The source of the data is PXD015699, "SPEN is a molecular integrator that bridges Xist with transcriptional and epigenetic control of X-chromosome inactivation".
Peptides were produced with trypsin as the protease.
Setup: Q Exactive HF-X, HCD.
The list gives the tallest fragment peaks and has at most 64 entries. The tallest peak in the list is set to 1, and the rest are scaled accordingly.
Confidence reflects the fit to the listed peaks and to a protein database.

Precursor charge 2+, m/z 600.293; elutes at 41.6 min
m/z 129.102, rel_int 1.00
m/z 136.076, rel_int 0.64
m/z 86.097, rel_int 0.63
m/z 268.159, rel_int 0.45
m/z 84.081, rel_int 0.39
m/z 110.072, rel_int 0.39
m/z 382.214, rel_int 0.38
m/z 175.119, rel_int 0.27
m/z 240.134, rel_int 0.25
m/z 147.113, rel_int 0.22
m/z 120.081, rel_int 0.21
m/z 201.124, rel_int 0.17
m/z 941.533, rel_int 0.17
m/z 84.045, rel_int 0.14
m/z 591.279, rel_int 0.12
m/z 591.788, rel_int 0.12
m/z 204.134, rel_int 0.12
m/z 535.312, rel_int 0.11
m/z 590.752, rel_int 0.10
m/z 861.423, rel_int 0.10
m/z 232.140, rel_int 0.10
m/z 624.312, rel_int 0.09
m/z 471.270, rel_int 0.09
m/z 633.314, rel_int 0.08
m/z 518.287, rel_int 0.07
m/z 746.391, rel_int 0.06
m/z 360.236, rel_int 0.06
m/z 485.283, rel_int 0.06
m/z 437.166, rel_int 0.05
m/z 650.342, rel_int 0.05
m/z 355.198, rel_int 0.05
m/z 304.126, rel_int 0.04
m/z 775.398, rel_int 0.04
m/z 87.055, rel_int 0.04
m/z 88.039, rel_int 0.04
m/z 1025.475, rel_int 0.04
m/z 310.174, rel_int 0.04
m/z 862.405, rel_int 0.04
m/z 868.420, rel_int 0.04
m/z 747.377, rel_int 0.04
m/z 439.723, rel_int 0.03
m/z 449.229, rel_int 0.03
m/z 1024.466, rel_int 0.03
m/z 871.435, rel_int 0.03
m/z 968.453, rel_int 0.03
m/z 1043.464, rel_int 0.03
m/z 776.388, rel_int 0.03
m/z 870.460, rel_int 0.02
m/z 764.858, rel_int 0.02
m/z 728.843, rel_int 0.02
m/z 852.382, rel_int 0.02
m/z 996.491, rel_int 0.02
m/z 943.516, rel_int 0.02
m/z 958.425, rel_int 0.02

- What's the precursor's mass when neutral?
  1198.571 Da. Working: subtract the proton mass 1.00728 from the m/z, then multiply by 2.

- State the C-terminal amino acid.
  Arginine, i.e. R.

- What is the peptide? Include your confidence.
    GTYDLDFRGR, 0.99

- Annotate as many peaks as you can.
  86.097  imm. L/I
88.039  imm. D
120.081  imm. F
136.076  imm. Y
175.119  y1
232.140  y2
304.126  b3-18
382.214  y6^2+
437.166  b4
439.723  y7^2+
518.287  y4-17
535.312  y4
591.279  precursor-18^2+
591.788  precursor-17^2+
633.314  y5-17
650.342  y5
746.391  y6-17
861.423  y7-17
968.453  b8
1025.475  b9

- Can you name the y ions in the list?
  y1, y2, y4, y5, y6 and y7.

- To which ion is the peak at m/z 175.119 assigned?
  You are looking at y1 at m/z 175.119, which corresponds to the last residue (R), charge 1+.